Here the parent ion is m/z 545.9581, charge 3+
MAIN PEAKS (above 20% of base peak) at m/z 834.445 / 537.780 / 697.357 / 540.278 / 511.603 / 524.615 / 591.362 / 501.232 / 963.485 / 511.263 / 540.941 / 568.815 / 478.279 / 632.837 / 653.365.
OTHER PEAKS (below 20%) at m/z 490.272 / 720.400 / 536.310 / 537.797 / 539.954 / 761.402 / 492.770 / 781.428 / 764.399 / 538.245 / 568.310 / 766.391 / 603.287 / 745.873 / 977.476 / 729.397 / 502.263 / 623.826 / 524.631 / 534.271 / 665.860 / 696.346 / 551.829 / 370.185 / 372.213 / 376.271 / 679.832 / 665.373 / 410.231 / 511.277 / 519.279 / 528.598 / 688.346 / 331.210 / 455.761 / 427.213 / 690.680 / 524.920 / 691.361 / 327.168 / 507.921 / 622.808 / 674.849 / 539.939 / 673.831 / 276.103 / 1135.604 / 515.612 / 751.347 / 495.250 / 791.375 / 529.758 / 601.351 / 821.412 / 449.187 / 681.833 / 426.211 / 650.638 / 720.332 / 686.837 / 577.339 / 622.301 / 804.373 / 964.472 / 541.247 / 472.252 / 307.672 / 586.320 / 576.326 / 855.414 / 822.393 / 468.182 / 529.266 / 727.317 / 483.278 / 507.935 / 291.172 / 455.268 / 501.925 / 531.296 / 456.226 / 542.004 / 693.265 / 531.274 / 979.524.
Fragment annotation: y4 (540.28) | y5 (653.37) | y6 (781.43) | y7^2 (455.27) | y9 (1135.60) | y9^2 (568.31) | y10^2 (632.84) | y11^2 (697.36) | y12^2 (761.40) | y12^3 (507.94) | b4 (501.23) | b6 (727.32) | b7 (855.41) | b10^2 (622.30) | y6-NH3 (764.40) | y8-NH3^2 (511.28) | y9-CH4SO^2 (536.31) | y10-H2O^2 (623.83) | y11-H2O^2 (688.35) | y12-CH4SO^2 (729.40) | b11-H2O^2 (686.84) | parent-CH4SO^3 (524.62) | parent-H2O^3 (539.95)
Possible sequences:
#1 NKEEPEKQIM(ox)FVK	90%
Modified residues: oxidation on M10
Chemical formula: C72H118N18O23S
Theoretical neutral mass: 1634.8338 Da
Error: +11.4 ppm
Backbone bonds with an ion: 9 of 12

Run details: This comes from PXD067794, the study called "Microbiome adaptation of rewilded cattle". Derived from Bos taurus. Proteolysis was carried out with trypsin. Data acquired on timsTOF Pro.